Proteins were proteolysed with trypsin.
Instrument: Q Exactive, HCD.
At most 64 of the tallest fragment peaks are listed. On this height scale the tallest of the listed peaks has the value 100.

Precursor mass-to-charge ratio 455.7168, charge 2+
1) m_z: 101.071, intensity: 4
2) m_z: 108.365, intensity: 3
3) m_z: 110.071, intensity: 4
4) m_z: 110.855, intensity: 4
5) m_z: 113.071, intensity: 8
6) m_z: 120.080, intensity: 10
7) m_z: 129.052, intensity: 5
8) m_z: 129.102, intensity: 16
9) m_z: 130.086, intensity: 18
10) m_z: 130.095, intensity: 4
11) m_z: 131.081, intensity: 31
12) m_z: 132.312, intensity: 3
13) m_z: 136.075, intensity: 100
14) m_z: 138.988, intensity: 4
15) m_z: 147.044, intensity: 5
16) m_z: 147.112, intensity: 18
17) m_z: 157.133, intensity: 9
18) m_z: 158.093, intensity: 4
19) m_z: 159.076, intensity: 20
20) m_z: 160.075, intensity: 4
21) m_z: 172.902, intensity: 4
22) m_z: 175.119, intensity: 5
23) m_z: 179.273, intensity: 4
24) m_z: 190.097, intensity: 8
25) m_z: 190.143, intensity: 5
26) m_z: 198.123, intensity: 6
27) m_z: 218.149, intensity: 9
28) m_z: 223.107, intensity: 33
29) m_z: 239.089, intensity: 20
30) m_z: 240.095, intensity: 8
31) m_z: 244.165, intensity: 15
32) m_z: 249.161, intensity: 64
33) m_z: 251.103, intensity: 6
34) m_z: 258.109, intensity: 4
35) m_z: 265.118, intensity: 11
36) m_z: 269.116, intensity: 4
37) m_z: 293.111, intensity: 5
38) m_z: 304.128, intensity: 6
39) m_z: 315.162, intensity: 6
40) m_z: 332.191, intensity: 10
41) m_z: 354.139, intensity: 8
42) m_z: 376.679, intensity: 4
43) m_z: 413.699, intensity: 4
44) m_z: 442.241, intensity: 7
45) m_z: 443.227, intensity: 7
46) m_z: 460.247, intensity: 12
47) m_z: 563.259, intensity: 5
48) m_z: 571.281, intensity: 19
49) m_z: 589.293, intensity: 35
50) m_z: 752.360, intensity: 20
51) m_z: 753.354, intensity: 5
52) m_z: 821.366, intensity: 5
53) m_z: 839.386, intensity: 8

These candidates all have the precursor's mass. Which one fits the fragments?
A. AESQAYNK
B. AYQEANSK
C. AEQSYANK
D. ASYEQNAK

Final answer: D, ASYEQNAK. Matching the b and y ions to the spectrum gives 2 for A, 2 for B, 3 for C and 9 for D.

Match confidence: 99%
Identified fragments: 147.112 y1 | 218.149 y2 | 332.191 y3 | 460.247 y4 | 589.293 y5 | 752.360 y6 | 376.679 y6(2+) | 839.386 y7 | 159.076 b2 | 129.102 y1-H2O | 130.086 y1-NH3 | 315.162 y3-NH3 | 442.241 y4-H2O | 443.227 y4-NH3 | 571.281 y5-H2O | 821.366 y7-H2O | 304.128 b3-H2O | 131.081 a2 | 223.107 int. SY-CO | 240.095 int. EQ-H2O | 251.103 int. SY | 258.109 int. EQ | 265.118 int. YE-CO | 293.111 int. YE | 101.071 imm. Q | 136.075 imm. Y